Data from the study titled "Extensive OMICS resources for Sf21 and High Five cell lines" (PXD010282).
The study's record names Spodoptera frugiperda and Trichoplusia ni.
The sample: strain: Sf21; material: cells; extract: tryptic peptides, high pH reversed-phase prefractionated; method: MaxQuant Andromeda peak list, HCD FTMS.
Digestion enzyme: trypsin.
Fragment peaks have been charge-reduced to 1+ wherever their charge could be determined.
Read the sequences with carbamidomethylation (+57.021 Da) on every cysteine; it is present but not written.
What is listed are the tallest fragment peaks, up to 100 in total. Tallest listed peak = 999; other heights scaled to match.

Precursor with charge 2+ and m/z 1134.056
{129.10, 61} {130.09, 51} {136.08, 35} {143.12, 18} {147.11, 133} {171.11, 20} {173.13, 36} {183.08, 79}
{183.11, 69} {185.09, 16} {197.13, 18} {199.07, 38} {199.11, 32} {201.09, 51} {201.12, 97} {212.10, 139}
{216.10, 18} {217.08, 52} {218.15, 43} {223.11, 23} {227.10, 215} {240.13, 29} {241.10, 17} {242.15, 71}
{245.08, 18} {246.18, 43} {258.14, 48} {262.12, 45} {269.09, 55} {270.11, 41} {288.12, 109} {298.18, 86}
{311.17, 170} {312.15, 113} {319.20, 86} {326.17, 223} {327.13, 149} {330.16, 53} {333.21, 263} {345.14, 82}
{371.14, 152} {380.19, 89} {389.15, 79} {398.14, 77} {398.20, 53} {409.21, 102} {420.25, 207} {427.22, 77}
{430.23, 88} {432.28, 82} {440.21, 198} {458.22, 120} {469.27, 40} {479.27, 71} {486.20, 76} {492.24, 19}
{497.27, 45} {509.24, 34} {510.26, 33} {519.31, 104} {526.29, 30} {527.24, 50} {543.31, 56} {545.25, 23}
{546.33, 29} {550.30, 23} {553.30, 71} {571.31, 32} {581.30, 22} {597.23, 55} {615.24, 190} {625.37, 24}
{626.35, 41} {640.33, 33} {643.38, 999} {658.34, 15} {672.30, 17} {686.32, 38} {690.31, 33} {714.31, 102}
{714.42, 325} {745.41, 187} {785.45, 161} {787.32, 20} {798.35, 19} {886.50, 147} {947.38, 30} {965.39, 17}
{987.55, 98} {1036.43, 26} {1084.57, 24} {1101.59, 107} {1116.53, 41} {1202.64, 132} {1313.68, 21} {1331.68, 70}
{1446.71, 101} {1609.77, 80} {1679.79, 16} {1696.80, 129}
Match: LSEAGLSYDETNTTAAPNVSVK, very strong, 99%
Calculated monoisotopic mass: 2266.0965 Da
Cleavages seen: 19 of 21
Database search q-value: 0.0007
Residues whose order the peaks leave open: L1-S2, A4-G5
Marked peaks:
  147.11 y1
  246.18 y2
  333.21 y3
  432.28 y4
  546.33 y5
  643.38 y6
  714.42 y7
  785.45 y8
  886.50 y9
  987.55 y10
  1101.59 y11
  1202.64 y12
  1331.68 y13
  1446.71 y14
  1609.77 y15
  1696.80 y16
  201.12 b2
  330.16 b3
  458.22 b5
  571.31 b6
  658.34 b7
  129.10 y1-H2O
  130.09 y1-NH3
  625.37 y6-H2O
  626.35 y6-NH3
  1084.57 y11-NH3
  1313.68 y13-H2O
  183.11 b2-H2O
  312.15 b3-H2O
  440.21 b5-H2O
  553.30 b6-H2O
  640.33 b7-H2O
  173.13 a2
  430.23 a5
  543.31 a6
  143.12 internal GL-CO
  171.11 internal GL
  183.08 internal EA-H2O
  199.07 internal SE-H2O
  201.09 internal EA
  212.10 internal PN
  216.10 internal TN
  217.08 internal SE
  240.13 internal AAP
  242.15 internal AGL
  245.08 internal DE
  258.14 internal GLS
  270.11 internal SEA-H2O
  288.12 internal SEA
  311.17 internal PNV
  327.13 internal ETN-H2O
  345.14 internal ETN
  398.20 internal PNVS
  497.27 internal PNVSV
  136.08 imm Y